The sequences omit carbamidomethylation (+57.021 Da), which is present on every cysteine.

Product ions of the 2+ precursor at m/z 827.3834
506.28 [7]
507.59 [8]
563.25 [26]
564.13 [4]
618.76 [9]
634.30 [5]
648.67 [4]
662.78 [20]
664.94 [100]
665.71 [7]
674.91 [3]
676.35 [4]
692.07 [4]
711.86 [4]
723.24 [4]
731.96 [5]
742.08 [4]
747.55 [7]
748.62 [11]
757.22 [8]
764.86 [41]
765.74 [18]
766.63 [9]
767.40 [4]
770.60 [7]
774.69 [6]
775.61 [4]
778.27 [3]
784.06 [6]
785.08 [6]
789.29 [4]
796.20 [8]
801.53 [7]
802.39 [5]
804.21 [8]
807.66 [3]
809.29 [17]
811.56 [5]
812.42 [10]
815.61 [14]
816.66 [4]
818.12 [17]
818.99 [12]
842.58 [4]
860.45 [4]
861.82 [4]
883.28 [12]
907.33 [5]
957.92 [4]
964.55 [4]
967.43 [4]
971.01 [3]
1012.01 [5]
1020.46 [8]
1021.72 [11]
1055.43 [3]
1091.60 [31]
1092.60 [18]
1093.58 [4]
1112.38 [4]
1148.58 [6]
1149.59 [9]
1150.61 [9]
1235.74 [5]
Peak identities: 506.28 (y5+), 563.25 (y6+), 634.30 (y7+), 778.27 (b8+), 907.33 (b9+), 1020.46 (b10+), 1091.60 (b11+), 1148.58 (b12+), 564.13 (y6+ isotope), 1092.60 (b11+ isotope)
Best match: KFGSPSSSELAGPSSES
Estimated confidence: good, 90%
Could also be: none
Molecular formula: C69H108N18O29; Bond coverage: 5 of 16; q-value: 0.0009; Protein's organism: Ceratopteris richardii; Neutral mass: 1652.752 Da; Order not shown by the fragments: K1-S8, P13-S17

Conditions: Species of origin: Ceratopteris richardii. Protein digestion was performed with trypsin. The peptides were measured on Orbitrap Fusion. Fragment tolerance: 0.5 m/z.